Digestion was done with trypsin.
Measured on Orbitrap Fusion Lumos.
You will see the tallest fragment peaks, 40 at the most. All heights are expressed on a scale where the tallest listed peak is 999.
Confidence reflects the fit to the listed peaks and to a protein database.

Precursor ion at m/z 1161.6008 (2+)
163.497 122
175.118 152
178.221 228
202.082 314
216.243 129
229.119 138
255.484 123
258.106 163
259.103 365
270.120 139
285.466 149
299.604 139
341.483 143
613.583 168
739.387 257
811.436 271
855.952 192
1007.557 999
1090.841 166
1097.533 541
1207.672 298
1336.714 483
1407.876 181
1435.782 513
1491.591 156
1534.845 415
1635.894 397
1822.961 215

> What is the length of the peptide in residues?
Number of residues: 20.

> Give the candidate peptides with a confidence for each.
NSGLEWTVVESLPVHEEIKR
Estimated probability: 99%

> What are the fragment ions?
y1 at 175.118 | y6 at 811.436 | y8 at 1007.557 | y10 at 1207.672 | y11 at 1336.714 | y12 at 1435.782 | y13 at 1534.845 | y14 at 1635.894 | b2 at 202.082 | b3 at 259.103 | internal-VE at 229.119

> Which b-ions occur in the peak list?
b2 and b3.

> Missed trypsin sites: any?
Missed after K19; count 1.

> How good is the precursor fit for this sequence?
Referenced to the computed m/z of 1161.6081, the error is -6.2 ppm.

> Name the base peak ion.
The ion observed at m/z 1007.557 is y8. It represents the last 8 residues (PVHEEIKR), charge 1+.